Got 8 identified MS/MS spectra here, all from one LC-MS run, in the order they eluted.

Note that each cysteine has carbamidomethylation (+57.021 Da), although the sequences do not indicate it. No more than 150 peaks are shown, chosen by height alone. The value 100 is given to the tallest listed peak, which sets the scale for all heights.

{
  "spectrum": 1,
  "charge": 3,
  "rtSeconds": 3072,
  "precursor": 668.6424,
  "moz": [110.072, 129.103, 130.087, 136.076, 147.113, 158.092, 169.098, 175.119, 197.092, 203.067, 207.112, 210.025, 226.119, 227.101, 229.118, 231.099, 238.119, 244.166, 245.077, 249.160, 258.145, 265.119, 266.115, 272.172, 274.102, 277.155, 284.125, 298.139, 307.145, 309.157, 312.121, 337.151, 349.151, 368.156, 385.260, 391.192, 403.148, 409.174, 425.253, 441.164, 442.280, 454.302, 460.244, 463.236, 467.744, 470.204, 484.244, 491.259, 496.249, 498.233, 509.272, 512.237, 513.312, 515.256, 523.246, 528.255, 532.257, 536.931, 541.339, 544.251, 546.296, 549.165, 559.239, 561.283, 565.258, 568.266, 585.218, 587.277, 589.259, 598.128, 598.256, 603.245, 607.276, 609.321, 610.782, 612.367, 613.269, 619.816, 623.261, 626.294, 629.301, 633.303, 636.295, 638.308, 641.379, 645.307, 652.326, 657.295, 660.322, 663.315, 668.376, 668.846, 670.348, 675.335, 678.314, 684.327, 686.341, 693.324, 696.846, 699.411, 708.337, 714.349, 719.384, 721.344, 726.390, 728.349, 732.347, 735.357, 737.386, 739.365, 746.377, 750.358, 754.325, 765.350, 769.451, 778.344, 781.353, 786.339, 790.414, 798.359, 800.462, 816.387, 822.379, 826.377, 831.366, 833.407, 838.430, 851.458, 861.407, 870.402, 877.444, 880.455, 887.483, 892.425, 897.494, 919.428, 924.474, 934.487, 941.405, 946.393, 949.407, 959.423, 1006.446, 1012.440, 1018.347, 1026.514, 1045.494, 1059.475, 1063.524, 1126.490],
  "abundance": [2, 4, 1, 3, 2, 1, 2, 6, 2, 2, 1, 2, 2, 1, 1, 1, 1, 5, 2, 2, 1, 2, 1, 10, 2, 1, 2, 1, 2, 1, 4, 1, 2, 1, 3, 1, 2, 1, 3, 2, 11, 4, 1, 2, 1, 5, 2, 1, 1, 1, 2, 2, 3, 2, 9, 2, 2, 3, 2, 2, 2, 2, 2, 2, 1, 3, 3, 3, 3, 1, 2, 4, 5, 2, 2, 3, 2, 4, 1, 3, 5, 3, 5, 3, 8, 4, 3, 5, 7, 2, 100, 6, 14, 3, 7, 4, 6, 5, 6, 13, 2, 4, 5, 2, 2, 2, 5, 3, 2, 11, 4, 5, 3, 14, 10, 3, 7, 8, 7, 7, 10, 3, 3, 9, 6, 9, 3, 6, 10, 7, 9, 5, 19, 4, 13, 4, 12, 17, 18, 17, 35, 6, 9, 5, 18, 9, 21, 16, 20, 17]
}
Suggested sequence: EKDDDDQGDVSTSASPLPK
Match probability: 0.90
Close rivals: n/a
Modified residues: none; Intensity explained: 11%; Protein's organism: Toxoplasma gondii; Residues whose order the peaks leave open: E1-K2, D4-D9, P16-L17
Assignments: y1-H2O 129.103 | y1-NH3 130.087 | y1 147.113 | y2 244.166 | b2 258.145 | y4 454.302 | y5 541.339 | b5-H2O 585.218 | y6 612.367 | y7 699.411 | y15-NH3++ 750.358 | y8 800.462 | y16++ 816.387 | y9 887.483 | b9 1018.347

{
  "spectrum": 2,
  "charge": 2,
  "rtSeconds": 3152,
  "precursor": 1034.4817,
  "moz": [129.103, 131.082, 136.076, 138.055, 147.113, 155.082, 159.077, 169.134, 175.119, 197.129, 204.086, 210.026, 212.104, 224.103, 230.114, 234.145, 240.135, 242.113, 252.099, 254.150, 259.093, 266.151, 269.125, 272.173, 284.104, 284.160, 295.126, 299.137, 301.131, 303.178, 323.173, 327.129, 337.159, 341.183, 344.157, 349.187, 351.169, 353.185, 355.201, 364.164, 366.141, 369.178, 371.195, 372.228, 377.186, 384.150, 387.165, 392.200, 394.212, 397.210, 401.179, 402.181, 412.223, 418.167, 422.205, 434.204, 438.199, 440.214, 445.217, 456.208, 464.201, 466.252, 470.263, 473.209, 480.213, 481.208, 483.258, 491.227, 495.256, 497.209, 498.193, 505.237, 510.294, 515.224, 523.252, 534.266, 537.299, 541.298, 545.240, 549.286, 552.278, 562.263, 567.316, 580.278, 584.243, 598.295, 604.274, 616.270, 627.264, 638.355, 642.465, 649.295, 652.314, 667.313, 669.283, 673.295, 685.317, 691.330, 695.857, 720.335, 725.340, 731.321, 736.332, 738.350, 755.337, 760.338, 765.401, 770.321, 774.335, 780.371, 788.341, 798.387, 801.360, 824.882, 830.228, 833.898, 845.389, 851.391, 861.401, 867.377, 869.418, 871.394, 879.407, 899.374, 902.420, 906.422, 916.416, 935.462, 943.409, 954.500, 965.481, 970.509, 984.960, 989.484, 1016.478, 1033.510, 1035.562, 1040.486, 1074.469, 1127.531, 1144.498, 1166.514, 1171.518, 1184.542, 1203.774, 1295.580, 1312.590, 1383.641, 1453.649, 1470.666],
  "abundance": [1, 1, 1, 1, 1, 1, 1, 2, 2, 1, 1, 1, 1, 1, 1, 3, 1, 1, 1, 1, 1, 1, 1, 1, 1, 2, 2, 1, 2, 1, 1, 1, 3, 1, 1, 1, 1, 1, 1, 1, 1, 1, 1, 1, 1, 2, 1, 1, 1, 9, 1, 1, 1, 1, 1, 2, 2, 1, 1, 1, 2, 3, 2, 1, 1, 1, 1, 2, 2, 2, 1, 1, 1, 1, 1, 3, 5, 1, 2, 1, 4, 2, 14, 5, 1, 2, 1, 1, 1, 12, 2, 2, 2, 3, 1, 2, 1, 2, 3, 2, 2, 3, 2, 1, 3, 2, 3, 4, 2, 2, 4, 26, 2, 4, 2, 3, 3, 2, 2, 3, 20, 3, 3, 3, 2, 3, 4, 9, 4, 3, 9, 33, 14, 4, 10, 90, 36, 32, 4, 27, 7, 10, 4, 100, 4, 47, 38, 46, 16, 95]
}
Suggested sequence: SAANGPVSAQGSGNACAGLYSK at M+1
Match probability: 0.90
Close rivals: n/a
Modified residues: only the fixed ones; Intensity explained: 58%; Residues whose order the peaks leave open: S1-A2, P6-V7, G13-N14
Assignments: y1-H2O 129.103 | a2 131.082 | immonium Y 136.076 | y1 147.113 | int. GP 155.082 | b2 159.077 | int. PV-CO 169.134 | int. PV 197.129 | b3-H2O 212.104 | b3 230.114 | y2 234.145 | int. GPV 254.150 | int. PVS-H2O 266.151 | int. NGP 269.125 | int. PVS 284.160 | b4-NH3 327.129 | int. GPVS 341.183 | b4 344.157 | int. PVSA 355.201 | b5-NH3 384.150 | y3 397.210 | b5 401.179 | int. CAGL 402.181 | b6-NH3 481.208 | int. PVSAQ 483.258 | y4 510.294 | y5 567.316 | b7-NH3 580.278 | y6 638.355 | b8-NH3 667.313 | b9-NH3 738.350 | y7-H2O 780.371 | y7 798.387 | y17-H2O++ 824.882 | y17++ 833.898 | y8 869.418 | y10 1040.486 | y11 1127.531 | y12-H2O 1166.514 | y12 1184.542 | y13-NH3 1295.580 | y13 1312.590 | y14 1383.641 | y15-NH3 1453.649 | y15 1470.666

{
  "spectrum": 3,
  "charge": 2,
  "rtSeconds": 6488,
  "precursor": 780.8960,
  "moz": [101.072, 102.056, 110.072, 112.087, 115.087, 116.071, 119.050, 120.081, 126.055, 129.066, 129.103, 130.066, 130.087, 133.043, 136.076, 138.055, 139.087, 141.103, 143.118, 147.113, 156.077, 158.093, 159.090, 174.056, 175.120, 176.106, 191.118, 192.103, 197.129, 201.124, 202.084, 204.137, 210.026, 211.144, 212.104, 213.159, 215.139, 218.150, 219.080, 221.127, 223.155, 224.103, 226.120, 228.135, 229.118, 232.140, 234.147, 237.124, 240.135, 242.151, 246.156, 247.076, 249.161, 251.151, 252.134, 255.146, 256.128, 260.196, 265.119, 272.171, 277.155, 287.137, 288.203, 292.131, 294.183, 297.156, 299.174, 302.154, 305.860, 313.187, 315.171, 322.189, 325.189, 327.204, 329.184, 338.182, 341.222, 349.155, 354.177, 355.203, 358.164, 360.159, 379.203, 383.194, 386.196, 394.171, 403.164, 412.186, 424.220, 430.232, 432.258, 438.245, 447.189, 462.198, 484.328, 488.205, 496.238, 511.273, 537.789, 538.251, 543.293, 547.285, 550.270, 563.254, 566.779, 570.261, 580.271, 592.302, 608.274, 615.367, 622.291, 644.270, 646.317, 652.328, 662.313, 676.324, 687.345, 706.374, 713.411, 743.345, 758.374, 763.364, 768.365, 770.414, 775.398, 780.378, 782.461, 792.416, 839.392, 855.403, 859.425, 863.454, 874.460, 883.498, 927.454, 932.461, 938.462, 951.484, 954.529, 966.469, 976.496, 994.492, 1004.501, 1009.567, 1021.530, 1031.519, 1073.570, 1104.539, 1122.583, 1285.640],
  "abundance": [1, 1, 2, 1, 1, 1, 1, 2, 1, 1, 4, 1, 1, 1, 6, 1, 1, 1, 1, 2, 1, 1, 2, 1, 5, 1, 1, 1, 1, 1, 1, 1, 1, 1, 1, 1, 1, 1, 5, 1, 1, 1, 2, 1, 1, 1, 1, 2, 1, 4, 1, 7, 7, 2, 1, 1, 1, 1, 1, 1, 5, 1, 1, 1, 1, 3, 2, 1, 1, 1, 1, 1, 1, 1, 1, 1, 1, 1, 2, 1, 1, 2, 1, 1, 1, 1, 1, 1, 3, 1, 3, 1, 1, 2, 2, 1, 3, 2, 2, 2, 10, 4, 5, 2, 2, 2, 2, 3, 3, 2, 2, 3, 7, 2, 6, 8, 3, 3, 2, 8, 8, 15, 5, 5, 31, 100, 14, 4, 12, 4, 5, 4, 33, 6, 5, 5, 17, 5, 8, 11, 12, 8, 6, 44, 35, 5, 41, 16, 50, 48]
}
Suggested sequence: DMIQPAQAEM(ox)VLAK
Match probability: 0.90
Close rivals: n/a
Modified residues: oxidation on M10; Intensity explained: 17%; Protein's organism: Toxoplasma gondii; Residues whose order the peaks leave open: D1-M2, A6-A8, E9-L12
Assignments: immonium Q 101.072 | immonium E 102.056 | y1-H2O 129.103 | y1-NH3 130.087 | y1 147.113 | y2-NH3 201.124 | y2 218.150 | a2 219.080 | b2 247.076 | b3 360.159 | y11-H2O++ 592.302 | y6 706.374 | b8 855.403 | y9 976.496 | y10-CH4SO 1009.567 | y10 1073.570
Probable second peptide in the scan: YLYTFVVEDREK (2+), giving b2 277.155 | y3 432.258 | y4 547.285 | y5 676.324 | y6 775.398 | y7 874.460 | y8 1021.530 | y9 1122.583 | y10 1285.640

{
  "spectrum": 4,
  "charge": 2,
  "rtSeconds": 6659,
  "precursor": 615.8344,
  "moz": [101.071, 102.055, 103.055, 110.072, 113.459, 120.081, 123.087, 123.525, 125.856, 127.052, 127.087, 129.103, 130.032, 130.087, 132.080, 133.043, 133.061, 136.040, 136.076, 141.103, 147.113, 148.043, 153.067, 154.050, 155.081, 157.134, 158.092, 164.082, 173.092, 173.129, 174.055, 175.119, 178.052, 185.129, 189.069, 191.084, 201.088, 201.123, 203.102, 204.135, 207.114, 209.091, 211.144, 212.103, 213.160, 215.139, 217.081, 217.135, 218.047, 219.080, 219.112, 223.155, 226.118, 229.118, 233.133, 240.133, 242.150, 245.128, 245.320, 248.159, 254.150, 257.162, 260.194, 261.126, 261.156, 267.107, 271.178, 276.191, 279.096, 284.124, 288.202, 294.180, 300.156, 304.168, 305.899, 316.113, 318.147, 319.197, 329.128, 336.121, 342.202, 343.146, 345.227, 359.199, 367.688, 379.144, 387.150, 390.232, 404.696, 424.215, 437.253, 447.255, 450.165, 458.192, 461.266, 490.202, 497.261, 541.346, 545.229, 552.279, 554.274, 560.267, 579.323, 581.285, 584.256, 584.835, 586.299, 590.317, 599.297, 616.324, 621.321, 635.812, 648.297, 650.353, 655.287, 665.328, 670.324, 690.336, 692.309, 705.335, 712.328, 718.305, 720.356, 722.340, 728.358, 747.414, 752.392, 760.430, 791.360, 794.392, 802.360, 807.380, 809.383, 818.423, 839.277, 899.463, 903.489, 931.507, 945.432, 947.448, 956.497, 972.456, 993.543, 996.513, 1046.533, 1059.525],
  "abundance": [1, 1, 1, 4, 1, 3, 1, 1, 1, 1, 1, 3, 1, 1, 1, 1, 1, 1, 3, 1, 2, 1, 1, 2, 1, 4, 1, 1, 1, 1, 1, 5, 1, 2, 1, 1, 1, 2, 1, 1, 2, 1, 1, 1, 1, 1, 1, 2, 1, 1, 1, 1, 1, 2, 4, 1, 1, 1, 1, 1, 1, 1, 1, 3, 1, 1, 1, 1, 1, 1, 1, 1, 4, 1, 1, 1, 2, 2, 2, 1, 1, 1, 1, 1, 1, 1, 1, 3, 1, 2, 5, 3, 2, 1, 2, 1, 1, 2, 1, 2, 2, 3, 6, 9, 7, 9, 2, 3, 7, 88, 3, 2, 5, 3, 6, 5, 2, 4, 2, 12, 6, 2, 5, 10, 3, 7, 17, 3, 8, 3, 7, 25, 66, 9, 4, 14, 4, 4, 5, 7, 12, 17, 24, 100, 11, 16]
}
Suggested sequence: AIDLLDEAAATK
Match probability: 0.90
Close rivals: n/a
Modified residues: none; Intensity explained: 11%; Residues whose order the peaks leave open: A1-I2
Assignments: immonium E 102.055 | y1-H2O 129.103 | y1-NH3 130.087 | y1 147.113 | a2 157.134 | b2 185.129 | y2 248.159 | b3 300.156 | y3 319.197 | y4 390.232 | y5 461.266 | y6 590.317 | y7 705.335 | b7-H2O 752.392 | y8 818.423 | y9 931.507 | y10 1046.533

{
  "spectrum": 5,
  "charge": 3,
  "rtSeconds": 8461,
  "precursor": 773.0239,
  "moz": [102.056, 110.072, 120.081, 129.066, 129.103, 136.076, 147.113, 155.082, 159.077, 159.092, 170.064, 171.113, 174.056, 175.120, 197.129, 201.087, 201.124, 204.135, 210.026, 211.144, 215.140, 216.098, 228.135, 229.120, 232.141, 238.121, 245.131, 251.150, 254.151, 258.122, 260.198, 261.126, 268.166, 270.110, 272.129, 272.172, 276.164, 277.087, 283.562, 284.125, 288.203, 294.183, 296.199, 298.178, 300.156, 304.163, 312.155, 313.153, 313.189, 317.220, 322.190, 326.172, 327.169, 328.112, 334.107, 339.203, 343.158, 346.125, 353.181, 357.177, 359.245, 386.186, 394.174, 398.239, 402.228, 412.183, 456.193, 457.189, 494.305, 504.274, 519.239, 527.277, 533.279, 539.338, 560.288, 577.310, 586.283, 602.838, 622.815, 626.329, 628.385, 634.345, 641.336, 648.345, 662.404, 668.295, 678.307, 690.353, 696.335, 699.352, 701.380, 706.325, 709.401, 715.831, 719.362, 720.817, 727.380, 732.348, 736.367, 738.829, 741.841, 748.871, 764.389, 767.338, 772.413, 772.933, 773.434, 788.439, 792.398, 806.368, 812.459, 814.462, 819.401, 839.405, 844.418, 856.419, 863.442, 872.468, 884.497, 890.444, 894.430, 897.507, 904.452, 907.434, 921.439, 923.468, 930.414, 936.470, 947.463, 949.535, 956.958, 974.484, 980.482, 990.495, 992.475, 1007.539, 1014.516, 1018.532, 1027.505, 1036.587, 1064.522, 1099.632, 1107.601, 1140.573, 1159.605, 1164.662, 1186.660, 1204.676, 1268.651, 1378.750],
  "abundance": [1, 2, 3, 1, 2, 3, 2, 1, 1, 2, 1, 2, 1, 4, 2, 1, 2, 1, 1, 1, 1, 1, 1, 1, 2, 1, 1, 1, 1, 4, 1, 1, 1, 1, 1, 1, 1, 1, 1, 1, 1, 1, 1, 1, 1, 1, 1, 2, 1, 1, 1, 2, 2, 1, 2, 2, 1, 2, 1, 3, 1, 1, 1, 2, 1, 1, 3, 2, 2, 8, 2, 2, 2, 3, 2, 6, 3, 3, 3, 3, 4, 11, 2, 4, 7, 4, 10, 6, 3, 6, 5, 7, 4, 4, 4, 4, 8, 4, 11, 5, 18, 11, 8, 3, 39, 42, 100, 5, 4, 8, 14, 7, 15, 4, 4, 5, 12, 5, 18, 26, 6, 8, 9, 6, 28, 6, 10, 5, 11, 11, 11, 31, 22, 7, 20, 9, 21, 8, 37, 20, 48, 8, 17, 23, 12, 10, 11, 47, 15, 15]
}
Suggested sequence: GEM(ox)AATEDVEQLHALCELER
Match probability: 0.99
Close rivals: n/a
Modified residues: oxidation on M3; Intensity explained: 22%; Protein's organism: Toxoplasma gondii; Residues whose order the peaks leave open: G1-M3, T6-D8, C16-L18
Assignments: immonium E 102.056 | immonium H 110.072 | a2 159.077 | y1 175.120 | b3-CH4SO 270.110 | y2 304.163 | int. LHA 322.190 | int. TED-H2O 328.112 | b3 334.107 | int. TED 346.125 | int. VEQ 357.177 | b5-CH4SO 412.183 | y11-H2O++ 690.353 | y11++ 699.352 | y5 706.325 | y12++ 748.871 | precursor-NH3+++ 767.338 | b15++ 806.368 | y6 819.401 | y7 890.444 | y15++ 921.439 | y16++ 956.958 | y17++ 992.475 | y8 1027.505 | y9 1140.573 | y10 1268.651

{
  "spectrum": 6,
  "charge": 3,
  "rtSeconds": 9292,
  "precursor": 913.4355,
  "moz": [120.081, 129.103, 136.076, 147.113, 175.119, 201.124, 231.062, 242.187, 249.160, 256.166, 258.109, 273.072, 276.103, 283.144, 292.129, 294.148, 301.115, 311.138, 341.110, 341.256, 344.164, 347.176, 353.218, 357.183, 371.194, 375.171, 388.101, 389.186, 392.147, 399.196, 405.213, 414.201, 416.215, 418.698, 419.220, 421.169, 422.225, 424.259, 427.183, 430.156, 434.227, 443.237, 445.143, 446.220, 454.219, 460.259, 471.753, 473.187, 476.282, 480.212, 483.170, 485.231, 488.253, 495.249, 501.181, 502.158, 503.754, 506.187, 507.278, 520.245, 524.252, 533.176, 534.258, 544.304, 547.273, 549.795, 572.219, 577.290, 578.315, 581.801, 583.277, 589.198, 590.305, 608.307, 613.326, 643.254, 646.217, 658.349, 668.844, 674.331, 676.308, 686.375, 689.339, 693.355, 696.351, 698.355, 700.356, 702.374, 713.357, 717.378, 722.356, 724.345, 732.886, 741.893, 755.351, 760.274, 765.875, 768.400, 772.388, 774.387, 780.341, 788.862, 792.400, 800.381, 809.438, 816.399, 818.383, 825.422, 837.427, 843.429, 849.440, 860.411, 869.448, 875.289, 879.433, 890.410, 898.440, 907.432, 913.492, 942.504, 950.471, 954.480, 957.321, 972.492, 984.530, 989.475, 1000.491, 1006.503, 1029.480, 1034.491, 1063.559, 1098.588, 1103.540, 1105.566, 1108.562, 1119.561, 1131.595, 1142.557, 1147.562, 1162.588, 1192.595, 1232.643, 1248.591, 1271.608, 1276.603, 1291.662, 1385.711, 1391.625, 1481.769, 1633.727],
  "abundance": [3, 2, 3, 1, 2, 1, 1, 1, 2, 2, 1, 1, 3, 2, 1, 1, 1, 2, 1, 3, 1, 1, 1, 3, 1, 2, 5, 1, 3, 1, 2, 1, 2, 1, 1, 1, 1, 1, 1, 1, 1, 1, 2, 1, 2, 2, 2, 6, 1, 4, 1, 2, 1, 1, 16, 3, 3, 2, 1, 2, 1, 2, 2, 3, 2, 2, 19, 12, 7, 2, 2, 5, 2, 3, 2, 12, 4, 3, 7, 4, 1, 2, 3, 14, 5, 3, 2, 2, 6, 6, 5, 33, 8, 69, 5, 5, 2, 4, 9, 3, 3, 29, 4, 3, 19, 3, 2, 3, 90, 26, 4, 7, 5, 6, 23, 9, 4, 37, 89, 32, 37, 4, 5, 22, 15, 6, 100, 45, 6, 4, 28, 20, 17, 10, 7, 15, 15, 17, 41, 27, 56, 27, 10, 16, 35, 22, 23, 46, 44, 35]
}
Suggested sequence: RAEGYFIYFEDNAGVVANNKGEM(ox)K
Match probability: 0.99
Close rivals: n/a
Modified residues: oxidation on M23; Intensity explained: 47%; Protein's organism: Toxoplasma gondii; Residues whose order the peaks leave open: R1-E3, G4-F6, N12-A13, G21-E22
Assignments: immonium F 120.081 | y1-H2O 129.103 | immonium Y 136.076 | y1 147.113 | int. GVV 256.166 | int. AEG 258.109 | int. YF-CO 283.144 | y2 294.148 | int. DNA 301.115 | int. YF 311.138 | b3 357.183 | int. FED 392.147 | int. VANN 399.196 | y4-CH4SO 416.215 | y7++ 418.698 | b7++ 419.220 | int. AEGY 421.169 | int. EDNA 430.156 | y8++ 454.219 | y9-CH4SO++ 471.753 | y4 480.212 | y9-NH3++ 495.249 | y9++ 503.754 | int. FEDN 506.187 | y11++ 581.801 | y5-H2O 590.305 | y5 608.307 | y6-CH4SO 658.349 | y13++ 674.331 | a6 696.351 | y6 722.356 | b6 724.345 | b13-NH3++ 780.341 | b13++ 788.862 | y7-H2O 818.383 | b7 837.427 | y8-CH4SO 843.429 | y8-NH3 890.410 | y8 907.432 | y9-CH4SO 942.504 | a8 972.492 | y9-NH3 989.475 | b8 1000.491 | y9 1006.503 | y11-CH4SO 1098.588 | y10 1105.566 | a9 1119.561 | b9 1147.562 | y11 1162.588 | b10 1276.603 | b11 1391.625 | b14 1633.727

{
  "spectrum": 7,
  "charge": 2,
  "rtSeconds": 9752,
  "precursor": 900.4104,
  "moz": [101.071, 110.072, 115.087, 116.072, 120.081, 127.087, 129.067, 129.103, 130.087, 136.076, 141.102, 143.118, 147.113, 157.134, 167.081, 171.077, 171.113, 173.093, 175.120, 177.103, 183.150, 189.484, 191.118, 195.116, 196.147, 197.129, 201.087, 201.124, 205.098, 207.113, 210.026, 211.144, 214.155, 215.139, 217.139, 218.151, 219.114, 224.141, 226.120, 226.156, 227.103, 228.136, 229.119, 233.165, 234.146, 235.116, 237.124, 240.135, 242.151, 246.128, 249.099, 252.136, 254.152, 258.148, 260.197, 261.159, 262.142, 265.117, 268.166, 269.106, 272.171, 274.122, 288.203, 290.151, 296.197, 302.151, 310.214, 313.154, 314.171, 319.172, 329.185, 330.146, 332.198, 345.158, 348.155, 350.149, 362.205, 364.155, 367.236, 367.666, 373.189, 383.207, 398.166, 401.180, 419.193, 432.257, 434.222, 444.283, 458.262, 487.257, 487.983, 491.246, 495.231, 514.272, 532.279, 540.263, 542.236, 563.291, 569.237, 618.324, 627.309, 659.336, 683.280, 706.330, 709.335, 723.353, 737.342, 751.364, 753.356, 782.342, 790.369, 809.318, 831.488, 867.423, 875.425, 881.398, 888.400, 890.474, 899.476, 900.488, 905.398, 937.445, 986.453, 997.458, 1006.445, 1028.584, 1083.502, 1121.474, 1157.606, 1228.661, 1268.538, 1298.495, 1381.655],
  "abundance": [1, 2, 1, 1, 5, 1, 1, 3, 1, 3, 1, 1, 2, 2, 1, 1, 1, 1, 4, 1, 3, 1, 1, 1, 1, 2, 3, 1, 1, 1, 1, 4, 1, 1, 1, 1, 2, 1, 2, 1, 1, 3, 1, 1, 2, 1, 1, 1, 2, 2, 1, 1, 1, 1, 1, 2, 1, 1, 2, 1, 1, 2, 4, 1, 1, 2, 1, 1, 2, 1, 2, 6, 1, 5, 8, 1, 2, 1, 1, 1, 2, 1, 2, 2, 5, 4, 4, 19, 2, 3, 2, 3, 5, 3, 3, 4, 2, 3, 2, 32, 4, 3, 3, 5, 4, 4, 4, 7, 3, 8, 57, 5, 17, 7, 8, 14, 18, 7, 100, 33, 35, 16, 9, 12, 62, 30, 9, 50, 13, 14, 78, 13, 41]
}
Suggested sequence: EAFALFDTDGDGEISGR
Match probability: 0.99
Close rivals: n/a
Modified residues: none; Intensity explained: 40%; Protein's organism: Toxoplasma gondii; Residues whose order the peaks leave open: E1-A2, G10-D11, G12-E13, S15-G16
Assignments: immonium F 120.081 | a2 173.093 | y1 175.120 | int. AF-CO 191.118 | b2 201.087 | int. IS 201.124 | int. AF 219.114 | int. LF-CO 233.165 | int. LF 261.159 | int. AFA 290.151 | y3 319.172 | b3-H2O 330.146 | int. FAL 332.198 | b3 348.155 | b4-H2O 401.180 | b4 419.193 | y4 432.257 | b5-H2O 514.272 | b5 532.279 | y6 618.324 | y8 790.369 | y9 905.398 | y10 1006.445 | y11 1121.474 | y12 1268.538

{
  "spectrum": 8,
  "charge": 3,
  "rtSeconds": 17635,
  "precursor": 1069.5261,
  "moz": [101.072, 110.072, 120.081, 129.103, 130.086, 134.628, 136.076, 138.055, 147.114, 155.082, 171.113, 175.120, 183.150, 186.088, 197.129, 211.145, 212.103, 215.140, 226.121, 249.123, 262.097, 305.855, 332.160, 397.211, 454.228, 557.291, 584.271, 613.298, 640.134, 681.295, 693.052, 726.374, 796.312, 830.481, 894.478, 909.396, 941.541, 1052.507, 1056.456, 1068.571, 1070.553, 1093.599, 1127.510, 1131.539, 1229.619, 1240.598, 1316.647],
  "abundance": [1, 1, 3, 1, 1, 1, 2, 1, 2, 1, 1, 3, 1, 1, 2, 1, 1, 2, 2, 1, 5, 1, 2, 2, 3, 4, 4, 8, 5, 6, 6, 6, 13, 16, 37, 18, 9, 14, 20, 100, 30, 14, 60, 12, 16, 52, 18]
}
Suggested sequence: DEGHEIDIFAIGTNLVTCQAQPALGM(ox)VYK
Match probability: 0.90
Close rivals: n/a
Modified residues: oxidation on M26; Intensity explained: 49%; Protein's organism: Toxoplasma gondii; Residues whose order the peaks leave open: D1-I6, G12-Q21, P22-A23, G25-Y28
Assignments: immonium Q 101.072 | immonium H 110.072 | immonium F 120.081 | y1-H2O 129.103 | y1-NH3 130.086 | immonium Y 136.076 | y1 147.114 | int. IG 171.113 | int. QP 226.121 | y5 613.298 | b6 681.295 | y6 726.374 | b7 796.312 | y8-CH4SO 830.481 | y8 894.478 | b8 909.396 | b9 1056.456 | b10 1127.510 | b11 1240.598

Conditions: Organisms in this study: Homo sapiens and Toxoplasma gondii RH. The sample: strain: RH AP2XII-1 mAID / AP2XI-2 mAID; material: infected human foreskin fibroblast cells; genotype: AP2XII-1 and AP2XI-2 conditional double knockdown (auxin-inducible degron); treatment: indole-3-acetic acid (AP2 depletion); time: 48 h; medium: DMEM with 10% fetal bovine serum. Proteins were digested with trypsin. Instrument | Q Exactive HF.